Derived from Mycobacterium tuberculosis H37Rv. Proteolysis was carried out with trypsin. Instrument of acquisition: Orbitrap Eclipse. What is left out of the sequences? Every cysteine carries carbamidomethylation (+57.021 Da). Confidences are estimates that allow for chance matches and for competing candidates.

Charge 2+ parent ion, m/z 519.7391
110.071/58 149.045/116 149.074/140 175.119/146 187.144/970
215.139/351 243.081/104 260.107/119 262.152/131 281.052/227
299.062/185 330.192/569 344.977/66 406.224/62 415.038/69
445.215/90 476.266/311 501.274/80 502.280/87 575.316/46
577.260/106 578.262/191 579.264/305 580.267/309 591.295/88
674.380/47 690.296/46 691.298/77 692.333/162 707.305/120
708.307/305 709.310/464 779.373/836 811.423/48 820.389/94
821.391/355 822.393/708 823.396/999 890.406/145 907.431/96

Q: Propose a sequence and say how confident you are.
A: MQSTDGMIR (99%)

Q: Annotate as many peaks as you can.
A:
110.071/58 [n/a] 149.045/116 [n/a] 149.074/140 [n/a] 175.119/146 [y1] 187.144/970 [n/a]
215.139/351 [n/a] 243.081/104 [b2-NH3] 260.107/119 [b2] 262.152/131 [n/a] 281.052/227 [n/a]
299.062/185 [n/a] 330.192/569 [n/a] 344.977/66 [n/a] 406.224/62 [n/a] 415.038/69 [n/a]
445.215/90 [y8-H2O 2+] 476.266/311 [y4] 501.274/80 [n/a] 502.280/87 [n/a] 575.316/46 [n/a]
577.260/106 [n/a] 578.262/191 [n/a] 579.264/305 [n/a] 580.267/309 [n/a] 591.295/88 [y5]
674.380/47 [n/a] 690.296/46 [n/a] 691.298/77 [n/a] 692.333/162 [n/a] 707.305/120 [n/a]
708.307/305 [n/a] 709.310/464 [n/a] 779.373/836 [y7] 811.423/48 [n/a] 820.389/94 [n/a]
821.391/355 [n/a] 822.393/708 [n/a] 823.396/999 [n/a] 890.406/145 [y8-NH3] 907.431/96 [y8]

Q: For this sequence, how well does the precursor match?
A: The theoretical value, m/z 519.7390, yields a relative error of +0.2 ppm.

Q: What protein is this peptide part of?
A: Pyruvate kinase (pyk, P9WKE5), residues 419 to 427.

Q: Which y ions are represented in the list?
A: y1, y4, y5, y7 and y8.